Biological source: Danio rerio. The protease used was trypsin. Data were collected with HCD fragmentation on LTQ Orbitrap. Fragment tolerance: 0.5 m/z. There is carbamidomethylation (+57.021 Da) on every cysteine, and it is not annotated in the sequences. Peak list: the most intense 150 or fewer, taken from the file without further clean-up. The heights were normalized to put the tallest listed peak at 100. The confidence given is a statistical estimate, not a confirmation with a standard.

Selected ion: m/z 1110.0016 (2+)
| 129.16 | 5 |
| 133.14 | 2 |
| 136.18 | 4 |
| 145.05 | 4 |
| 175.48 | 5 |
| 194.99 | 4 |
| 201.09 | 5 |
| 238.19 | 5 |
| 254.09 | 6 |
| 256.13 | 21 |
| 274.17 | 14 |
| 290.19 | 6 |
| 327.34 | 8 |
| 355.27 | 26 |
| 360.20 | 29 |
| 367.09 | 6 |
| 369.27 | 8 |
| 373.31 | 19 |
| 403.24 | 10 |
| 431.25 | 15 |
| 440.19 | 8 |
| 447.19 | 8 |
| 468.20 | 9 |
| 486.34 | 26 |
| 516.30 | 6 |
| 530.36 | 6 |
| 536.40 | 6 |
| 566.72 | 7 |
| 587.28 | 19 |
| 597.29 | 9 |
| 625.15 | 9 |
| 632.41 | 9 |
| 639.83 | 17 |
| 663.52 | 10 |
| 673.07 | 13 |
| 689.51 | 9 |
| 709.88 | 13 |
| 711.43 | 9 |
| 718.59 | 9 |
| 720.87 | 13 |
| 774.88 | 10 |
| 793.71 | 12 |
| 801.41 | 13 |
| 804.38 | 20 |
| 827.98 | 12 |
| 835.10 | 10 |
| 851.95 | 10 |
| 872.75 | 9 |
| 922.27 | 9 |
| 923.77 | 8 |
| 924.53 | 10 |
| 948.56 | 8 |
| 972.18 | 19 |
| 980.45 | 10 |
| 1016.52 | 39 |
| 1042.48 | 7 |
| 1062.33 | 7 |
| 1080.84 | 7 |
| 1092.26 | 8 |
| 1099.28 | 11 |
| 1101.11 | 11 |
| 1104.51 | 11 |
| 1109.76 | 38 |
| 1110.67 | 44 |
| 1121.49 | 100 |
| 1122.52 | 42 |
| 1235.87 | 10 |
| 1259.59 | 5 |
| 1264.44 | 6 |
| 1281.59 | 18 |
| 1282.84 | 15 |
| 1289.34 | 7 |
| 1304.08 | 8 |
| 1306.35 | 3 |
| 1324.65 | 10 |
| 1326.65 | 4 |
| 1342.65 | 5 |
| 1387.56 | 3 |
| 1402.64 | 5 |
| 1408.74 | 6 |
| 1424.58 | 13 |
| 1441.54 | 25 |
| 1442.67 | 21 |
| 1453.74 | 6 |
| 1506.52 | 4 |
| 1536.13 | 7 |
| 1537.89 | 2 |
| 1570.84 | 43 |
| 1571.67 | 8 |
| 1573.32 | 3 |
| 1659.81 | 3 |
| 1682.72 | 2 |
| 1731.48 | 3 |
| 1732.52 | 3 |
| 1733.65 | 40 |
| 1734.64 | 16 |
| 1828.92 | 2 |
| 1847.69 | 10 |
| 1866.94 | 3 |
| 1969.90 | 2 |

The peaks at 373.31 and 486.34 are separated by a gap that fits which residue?
The two peaks differ by 113.03; this matches leucine or isoleucine (L/I), residue mass 113.08.

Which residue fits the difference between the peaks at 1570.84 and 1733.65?
Measured gap 162.81 versus residue mass 163.06: a match to tyrosine (Y).

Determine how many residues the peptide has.
The peptide has 19 residues.

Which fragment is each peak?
[(360.20, "y3"), (431.25, "y4"), (804.38, "y7"), (1121.49, "y10"), (1281.59, "y11"), (1441.54, "y12"), (1570.84, "y13"), (1733.65, "y14"), (274.17, "b3"), (373.31, "b4"), (486.34, "b5"), (1104.51, "y10-NH3"), (1264.44, "y11-NH3"), (1424.58, "y12-NH3"), (1828.92, "y15-H2O"), (256.13, "b3-H2O"), (355.27, "b4-H2O"), (468.20, "b5-H2O"), (145.05, "a2"), (1387.56, "a12"), (632.41, "y11-H2O++ or b6-NH3"), (1101.11, "precursor-H2O++"), (136.18, "imm. Y"), (1122.52, "y10 13C"), (1442.67, "y12 13C"), (1571.67, "y13 13C"), (1734.64, "y14 13C")]

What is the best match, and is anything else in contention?
TATVLYECCPGYMELAGQR
Probability: 0.99

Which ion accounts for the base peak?
The signal at m/z 1121.49 corresponds to y10, namely the last 10 residues (PGYMELAGQR), charge 1+.

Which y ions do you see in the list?
y3, y4, y7, y10, y11, y12, y13 and y14.

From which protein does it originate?
Periostin (postnb, A0A0R4IS83), residues 72 to 90.